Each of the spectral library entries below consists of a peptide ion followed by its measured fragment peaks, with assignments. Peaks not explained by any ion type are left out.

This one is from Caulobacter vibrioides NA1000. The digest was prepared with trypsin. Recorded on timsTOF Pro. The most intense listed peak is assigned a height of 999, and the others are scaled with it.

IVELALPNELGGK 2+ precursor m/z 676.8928
#1 342.202 249 (b(3))
#2 413.237 108 (int. VELA)
#3 455.290 54 (b(4))
#4 498.329 62 (a(5))
#5 503.276 55 (y(5))
#6 526.325 138 (b(5))
#7 570.819 28 (y(11)++)
#8 571.318 33 (y(11)++ 13C)
#9 611.413 30 (a(6))
#10 639.405 66 (b(6))
#11 714.376 999 (y(7))
#12 827.462 172 (y(8))
#13 898.499 263 (y(9))
#14 1011.585 98 (y(10))
Assignment confidence: firm

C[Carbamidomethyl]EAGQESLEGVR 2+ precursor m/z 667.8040
#1 262.088 201 (a(2))
#2 272.067 30 (b(2)-H2O)
#3 290.078 193 (b(2))
#4 361.119 158 (b(3))
#5 459.236 35 (y(8)++)
#6 460.251 43 (y(4))
#7 546.193 189 (b(5))
#8 573.341 83 (y(5))
#9 578.776 28 (y(11)-H2O++)
#10 658.216 74 (b(6)-NH3)
#11 660.367 286 (y(6))
#12 789.406 198 (y(7))
#13 917.470 94 (y(8))
#14 956.469 53 (y(9)-H2O)
#15 974.477 202 (y(9))
#16 1045.528 283 (y(10))
#17 1334.599 999 (parent)
Assignment confidence: firm

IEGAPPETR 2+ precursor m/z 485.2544
#1 335.680 37 (y(6)++)
#2 476.249 43 (parent-H2O++)
#3 502.262 403 (y(4))
#4 599.314 999 (y(5))
#5 670.345 30 (y(6))
#6 727.372 546 (y(7))
#7 838.412 53 (y(8)-H2O)
#8 856.418 274 (y(8))
Assignment confidence: firm

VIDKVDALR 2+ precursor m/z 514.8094
#1 213.158 68 (b(2))
#2 351.223 161 (y(6)++)
#3 359.245 89 (y(3))
#4 408.738 129 (y(7)++)
#5 458.226 93 (int. DKVD)
#6 465.276 143 (y(8)++)
#7 474.267 298 (y(4))
#8 537.344 66 (b(5)-H2O)
#9 555.350 28 (b(5))
#10 573.334 803 (y(5))
#11 701.425 397 (y(6))
#12 816.459 999 (y(7))
Assignment confidence: firm